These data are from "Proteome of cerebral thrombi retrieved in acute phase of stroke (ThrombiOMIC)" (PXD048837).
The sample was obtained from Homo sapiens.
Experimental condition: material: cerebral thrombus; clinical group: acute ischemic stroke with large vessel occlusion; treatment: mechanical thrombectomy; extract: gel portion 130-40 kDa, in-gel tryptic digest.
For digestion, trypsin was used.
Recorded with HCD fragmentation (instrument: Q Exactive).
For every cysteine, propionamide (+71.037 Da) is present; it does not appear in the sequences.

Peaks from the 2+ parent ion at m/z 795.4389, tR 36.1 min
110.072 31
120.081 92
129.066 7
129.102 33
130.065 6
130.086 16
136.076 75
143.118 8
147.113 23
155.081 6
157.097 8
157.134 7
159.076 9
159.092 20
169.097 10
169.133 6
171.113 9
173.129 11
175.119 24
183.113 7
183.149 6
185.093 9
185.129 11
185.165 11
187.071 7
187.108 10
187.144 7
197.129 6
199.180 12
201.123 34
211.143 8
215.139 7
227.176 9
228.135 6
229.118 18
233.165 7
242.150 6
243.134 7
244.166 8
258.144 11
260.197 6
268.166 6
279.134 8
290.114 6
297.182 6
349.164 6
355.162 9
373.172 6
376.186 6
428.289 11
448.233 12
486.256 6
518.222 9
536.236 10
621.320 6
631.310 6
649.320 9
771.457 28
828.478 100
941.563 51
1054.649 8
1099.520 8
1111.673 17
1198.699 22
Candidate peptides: {"DLYSGLIGPLIVCR": "high"}
Mods: only the fixed ones | Chemical formula: C72H120N18O20S | Share of listed intensity explained: 52% | Bonds covered: 10 of 13 | Protein: Ceruloplasmin (CP, P00450) | Precursor neutral mass: 1588.863 Da | Residues the ladder does not order: D1-L2, P9-I11
Labelled peaks:
136.076	immonium Y
143.118	int. GL-CO
155.081	int. GP
171.113	int. GL
175.119	y1+
183.149	int. PL-CO
199.180	int. LI-CO
201.123	a2+
211.143	int. PL
227.176	int. LI
229.118	b2+
258.144	int. SGL
268.166	int. IGP
349.164	y2+
448.233	y3+
518.222	b5-H2O+
536.236	b5+
631.310	b6-H2O+
649.320	b6+
771.457	y6+
828.478	y7+
941.563	y8+
1054.649	y9+
1111.673	y10+
1198.699	y11+